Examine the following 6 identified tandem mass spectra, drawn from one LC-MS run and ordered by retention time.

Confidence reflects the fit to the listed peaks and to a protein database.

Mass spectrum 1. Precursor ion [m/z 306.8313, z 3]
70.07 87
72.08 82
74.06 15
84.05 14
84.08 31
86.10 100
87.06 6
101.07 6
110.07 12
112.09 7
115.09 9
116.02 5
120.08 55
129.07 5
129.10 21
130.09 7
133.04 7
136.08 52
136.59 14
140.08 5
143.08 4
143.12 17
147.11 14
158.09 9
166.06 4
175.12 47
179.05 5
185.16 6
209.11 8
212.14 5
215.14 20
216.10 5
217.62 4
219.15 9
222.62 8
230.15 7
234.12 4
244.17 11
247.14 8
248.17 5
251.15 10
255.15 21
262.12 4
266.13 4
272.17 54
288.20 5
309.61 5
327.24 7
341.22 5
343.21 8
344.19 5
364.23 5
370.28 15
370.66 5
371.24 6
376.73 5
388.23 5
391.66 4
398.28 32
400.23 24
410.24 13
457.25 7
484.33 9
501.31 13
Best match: VFNTGGAPR [almost certain, 99%]
Molecular formula: C40H63N13O12 | Explained intensity: 47% | Protein match: Multifunctional protein CAD (CAD, P27708) | Precursor neutral mass: 917.472 Da
Annotated peaks: y1 +R 175.12, y2 +P 272.17, y2²⁺ 136.59, y3 +A 343.21, y4 +G 400.23, y5 +G 457.25, b2 +VF 247.14, y1-NH3 158.09, y2-NH3 255.15, a2 219.15, internal GA-CO 101.07, internal GA 129.07, internal NT 216.10, internal FN-CO 234.12, internal FN 262.12, imm. P 70.07, imm. V 72.08, imm. T 74.06, imm. N 87.06, imm. R-NH3 112.09, imm. F 120.08

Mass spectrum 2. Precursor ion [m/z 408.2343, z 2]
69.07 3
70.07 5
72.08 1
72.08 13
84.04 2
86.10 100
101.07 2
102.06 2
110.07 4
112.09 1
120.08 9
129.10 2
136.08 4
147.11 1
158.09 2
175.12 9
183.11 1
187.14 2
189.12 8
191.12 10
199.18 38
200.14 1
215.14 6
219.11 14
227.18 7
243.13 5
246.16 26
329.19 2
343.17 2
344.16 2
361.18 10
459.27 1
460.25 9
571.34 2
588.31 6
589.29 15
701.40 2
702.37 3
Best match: LLEVEGR [highly likely, 90%]
Molecular formula: C35H62N10O12 | Explained intensity: 69% | Protein match: TMF-regulated nuclear protein 1 (TRNP1, Q6NT89) | Precursor neutral mass: 814.454 Da
Annotated peaks: y1 +R 175.12, y3 +EG 361.18, y4 +V 460.25, y5 +E 589.29, y6 +L 702.37, b2 +LL 227.18, y1-NH3 158.09, y3-H2O 343.17, y3-NH3 344.16, a2 199.18, internal LE-CO 215.14, internal LE 243.13, imm. V 72.08, imm. E-H2O 84.04, imm. L/I 86.10, imm. E 102.06, imm. R-NH3 112.09

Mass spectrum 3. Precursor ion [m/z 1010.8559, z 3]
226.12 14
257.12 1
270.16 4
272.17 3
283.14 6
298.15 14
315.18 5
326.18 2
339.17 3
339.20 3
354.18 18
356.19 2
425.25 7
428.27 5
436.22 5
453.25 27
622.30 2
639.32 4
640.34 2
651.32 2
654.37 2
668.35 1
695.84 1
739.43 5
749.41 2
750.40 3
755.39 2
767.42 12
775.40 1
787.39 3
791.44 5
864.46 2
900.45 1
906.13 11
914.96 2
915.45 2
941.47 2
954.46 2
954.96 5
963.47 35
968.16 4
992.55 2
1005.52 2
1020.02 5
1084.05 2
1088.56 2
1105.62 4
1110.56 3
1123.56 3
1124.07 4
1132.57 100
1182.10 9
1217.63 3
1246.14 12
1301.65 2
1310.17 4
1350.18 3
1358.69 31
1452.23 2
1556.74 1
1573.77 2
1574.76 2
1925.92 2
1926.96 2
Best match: KWPQGAVPQLPPSAPATSEMTTTPERPR [almost certain, 98%]
Molecular formula: C133H212N38O41S | Explained intensity: 86% | Protein match: Multifunctional protein CAD (CAD, P27708) | Precursor neutral mass: 3029.546 Da
Annotated peaks: y2 +PR 272.17, y3 +R 428.27, y5 +PE 654.37, y9 1088.56, y14 1573.77, y14²⁺ 787.39, y18 1925.92, y18²⁺ 963.47, y19²⁺ +L 1020.02, y20²⁺ +Q 1084.05, y21²⁺ +P 1132.57, y22²⁺ +V 1182.10, y23²⁺ +A 1217.63, y24²⁺ +G 1246.14, y25²⁺ +Q 1310.17, y26²⁺ +P 1358.69, y26³⁺ 906.13, b2 +KW 315.18, b6 668.35, b7 +V 767.42, b10 +PQL 1105.62, y4-H2O²⁺ 270.16, y14-NH3 1556.74, y18-H2O²⁺ 954.46, y18-NH3²⁺ 954.96, y21-H2O²⁺ 1123.56, y21-NH3²⁺ 1124.07, y25-NH3²⁺ 1301.65, y26-NH3²⁺ 1350.18, b2-NH3 298.15, b6-NH3 651.32, b7-H2O 749.41, b7-NH3 750.40, a7 739.43, internal PQ 226.12, internal QGA 257.12, internal PQG 283.14, internal PQL 339.20, internal PQGA 354.18, internal QGAV 356.19, internal PQGAV 453.25

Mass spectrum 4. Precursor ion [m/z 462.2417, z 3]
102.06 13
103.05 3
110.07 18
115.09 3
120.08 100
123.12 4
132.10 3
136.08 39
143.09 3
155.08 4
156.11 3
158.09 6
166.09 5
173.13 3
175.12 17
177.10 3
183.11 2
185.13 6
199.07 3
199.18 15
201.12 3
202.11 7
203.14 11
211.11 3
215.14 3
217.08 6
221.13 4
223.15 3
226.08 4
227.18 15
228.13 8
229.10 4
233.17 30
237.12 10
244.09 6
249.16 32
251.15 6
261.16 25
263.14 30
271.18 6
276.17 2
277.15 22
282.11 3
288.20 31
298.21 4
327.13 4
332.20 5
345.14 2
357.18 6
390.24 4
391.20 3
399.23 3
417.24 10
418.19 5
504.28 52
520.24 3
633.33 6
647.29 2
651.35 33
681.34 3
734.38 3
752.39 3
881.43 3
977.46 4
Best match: LYLNETFSELR [almost certain, 99%]
Molecular formula: C63H97N15O20 | Explained intensity: 63% | Protein match: Multifunctional protein CAD (CAD, P27708) | Precursor neutral mass: 1383.703 Da
Annotated peaks: y1 +R 175.12, y2 +L 288.20, y3 +E 417.24, y5 +FS 651.35, y6 +T 752.39, b2 +LY 277.15, b3 +L 390.24, b4 +N 504.28, b5 +E 633.33, b6 +T 734.38, b7 +F 881.43, y1-NH3 158.09, y2-NH3 271.18, y3-H2O 399.23, y8-H2O 977.46, a2 249.16, internal SE-H2O 199.07, internal SE 217.08, internal NE-H2O 226.08, internal LN 228.13, internal NE 244.09, internal NET-H2O 327.13, internal NET 345.14, internal LNE 357.18, internal YLN 391.20, internal YLNE 520.24, imm. E 102.06, imm. F 120.08, imm. Y 136.08

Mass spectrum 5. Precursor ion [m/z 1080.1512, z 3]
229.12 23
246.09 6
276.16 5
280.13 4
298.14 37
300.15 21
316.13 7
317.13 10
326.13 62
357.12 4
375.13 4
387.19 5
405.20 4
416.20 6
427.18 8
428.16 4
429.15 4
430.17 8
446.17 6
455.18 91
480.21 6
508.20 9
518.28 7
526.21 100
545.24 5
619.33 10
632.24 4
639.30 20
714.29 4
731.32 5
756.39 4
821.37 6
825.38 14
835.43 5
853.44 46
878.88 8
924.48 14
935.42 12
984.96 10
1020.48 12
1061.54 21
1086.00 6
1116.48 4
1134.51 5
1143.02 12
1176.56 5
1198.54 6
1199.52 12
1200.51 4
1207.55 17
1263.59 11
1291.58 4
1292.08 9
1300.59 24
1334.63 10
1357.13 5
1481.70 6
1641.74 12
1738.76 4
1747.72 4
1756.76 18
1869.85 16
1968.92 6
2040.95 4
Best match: (pyro)-QDVEALWENMAVIDC(cam)FASDHAPHTLEEK [almost certain, 99%]
Molecular formula: C141H208N36O48S2 | Explained intensity: 92% | Protein match: Multifunctional protein CAD (CAD, P27708) | Precursor neutral mass: 3237.432 Da
Annotated peaks: y2 +EK 276.16, y3 +E 405.20, y4 +L 518.28, y5 +T 619.33, y6 +H 756.39, y7 +P 853.44, y8 +A 924.48, y9 +H 1061.54, y10 +D 1176.56, y11 +S 1263.59, y12 +A 1334.63, y13 +F 1481.70, y14 +C(cam) 1641.74, y14²⁺ 821.37, y15 +D 1756.76, y15²⁺ 878.88, y16 +I 1869.85, y16²⁺ 935.42, y17 +V 1968.92, y17²⁺ 984.96, y18²⁺ +A 1020.48, y19²⁺ +M 1086.00, y20²⁺ +N 1143.02, y21²⁺ +E 1207.55, y22²⁺ +W 1300.59, y23²⁺ +L 1357.13, b3 +(pyro)-QDV 326.13, b4 +E 455.18, b5 +A 526.21, b6 +L 639.30, b7 +W 825.38, y3-H2O 387.19, y7-H2O 835.43, y15-H2O 1738.76, y20-NH3²⁺ 1134.51, y21-H2O²⁺ 1198.54, y22-H2O²⁺ 1291.58, y22-NH3²⁺ 1292.08, b5-H2O 508.20, a3 298.14, a4 427.18, internal VE 229.12, internal NM 246.09, internal VEA 300.15, internal WE 316.13, internal NMA 317.13, internal ENM-H2O 357.12, internal ENM 375.13, internal NMAV 416.20, internal WEN 430.17, internal ENMA 446.17

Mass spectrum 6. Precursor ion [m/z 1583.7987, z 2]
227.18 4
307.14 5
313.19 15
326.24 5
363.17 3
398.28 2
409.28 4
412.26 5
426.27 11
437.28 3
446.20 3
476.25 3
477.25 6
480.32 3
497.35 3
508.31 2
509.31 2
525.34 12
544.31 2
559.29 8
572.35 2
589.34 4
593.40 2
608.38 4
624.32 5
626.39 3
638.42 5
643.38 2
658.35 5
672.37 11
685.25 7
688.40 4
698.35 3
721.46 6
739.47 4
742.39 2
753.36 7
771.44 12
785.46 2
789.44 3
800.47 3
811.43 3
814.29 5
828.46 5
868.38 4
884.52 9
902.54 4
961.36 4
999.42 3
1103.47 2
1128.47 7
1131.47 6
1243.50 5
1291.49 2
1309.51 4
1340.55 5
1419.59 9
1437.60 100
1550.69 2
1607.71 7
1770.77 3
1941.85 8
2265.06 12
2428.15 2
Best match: AQILVLTYPLIGNYGIPPDEMDEFGLC(cam)K [almost certain, 99%]
Molecular formula: C145H224N32O43S2 | Explained intensity: 69% | Protein match: Multifunctional protein CAD (CAD, P27708) | Precursor neutral mass: 3165.583 Da
Annotated peaks: y2 +C(cam)K 307.14, y4 +GL 477.25, y5 +F 624.32, y6 +E 753.36, y7 +D 868.38, y8 +M 999.42, y9 +E 1128.47, y10 +D 1243.50, y11 +P 1340.55, y12 +P 1437.60, y13 +I 1550.69, y14 +G 1607.71, y15 +Y 1770.77, y17 +GN 1941.85, y20 +PLI 2265.06, b3 +AQI 313.19, b4 +L 426.27, b5 +V 525.34, b6 +L 638.42, b7 +T 739.47, b8 +Y 902.54, y12-H2O 1419.59, b5-NH3 508.31, b7-H2O 721.46, b8-H2O 884.52, a4 398.28, a5 497.35, internal IL 227.18, internal ILV 326.24, internal PLIGNY 658.35, internal PPDEMD 685.25

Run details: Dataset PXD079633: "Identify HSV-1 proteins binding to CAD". The sample originates from Homo sapiens. Sample details: strain: HEK293T; material: cell lysate; genotype: overexpression of Flag-tagged CAD; treatment: HSV-1 infection. Proteins were subjected to digestion with trypsin. MS instrument: Q Exactive | fragmentation: HCD.